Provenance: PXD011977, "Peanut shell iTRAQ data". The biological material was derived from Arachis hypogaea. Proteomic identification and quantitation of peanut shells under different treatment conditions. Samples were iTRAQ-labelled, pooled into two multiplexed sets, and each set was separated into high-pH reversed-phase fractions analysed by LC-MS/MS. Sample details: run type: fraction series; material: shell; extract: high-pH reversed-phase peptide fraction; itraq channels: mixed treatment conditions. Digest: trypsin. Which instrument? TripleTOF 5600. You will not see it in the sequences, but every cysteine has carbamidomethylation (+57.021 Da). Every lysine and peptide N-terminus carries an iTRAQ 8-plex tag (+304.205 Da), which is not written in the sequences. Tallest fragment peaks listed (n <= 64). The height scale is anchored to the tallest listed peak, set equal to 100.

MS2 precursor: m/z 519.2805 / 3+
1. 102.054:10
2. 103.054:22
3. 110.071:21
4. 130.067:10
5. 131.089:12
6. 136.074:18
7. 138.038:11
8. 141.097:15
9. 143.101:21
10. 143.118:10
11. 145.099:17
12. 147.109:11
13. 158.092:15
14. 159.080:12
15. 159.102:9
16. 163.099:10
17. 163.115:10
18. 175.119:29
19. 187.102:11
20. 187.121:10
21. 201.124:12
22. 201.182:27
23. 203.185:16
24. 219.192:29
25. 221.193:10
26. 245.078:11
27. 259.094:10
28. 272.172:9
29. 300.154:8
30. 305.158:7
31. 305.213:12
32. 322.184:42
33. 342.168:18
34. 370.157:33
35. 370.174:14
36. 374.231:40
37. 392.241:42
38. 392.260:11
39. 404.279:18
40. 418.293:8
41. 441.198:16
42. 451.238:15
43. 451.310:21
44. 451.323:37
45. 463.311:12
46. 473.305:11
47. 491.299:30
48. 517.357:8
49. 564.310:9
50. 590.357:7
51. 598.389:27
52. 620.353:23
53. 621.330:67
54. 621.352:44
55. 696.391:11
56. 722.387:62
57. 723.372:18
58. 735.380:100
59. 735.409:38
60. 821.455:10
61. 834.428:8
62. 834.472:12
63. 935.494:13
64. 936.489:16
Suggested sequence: SVEDVTGIEFR
Certainty: confident, 99%
Mods: only the fixed ones | Calculated mass: 1554.8196 Da | Precursor error: +0.0 ppm | Bond coverage: 9 of 10 | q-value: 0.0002 | Protein: Apoptosis inhibitor 5 (Ahy_A03g011478, A0A445DQT5) | Observed mass: 1554.820 Da | Order taken from the database: V2-E3
What each peak is: {"b4": 735.380, "y5": 621.330, "y6": 722.387, "y2": 322.184, "b1": 392.241, "y1": 175.119, "b3": 620.353, "y8": 936.489, "y3": 451.238, "y1-NH3": 158.092, "b6": 935.494, "tag ion": 305.213, "a2": 463.311, "b2-H2O": 473.305, "y7": 821.455, "immonium E": 102.054, "y4": 564.310, "int(GIE)": 300.154, "y2-NH3": 305.158}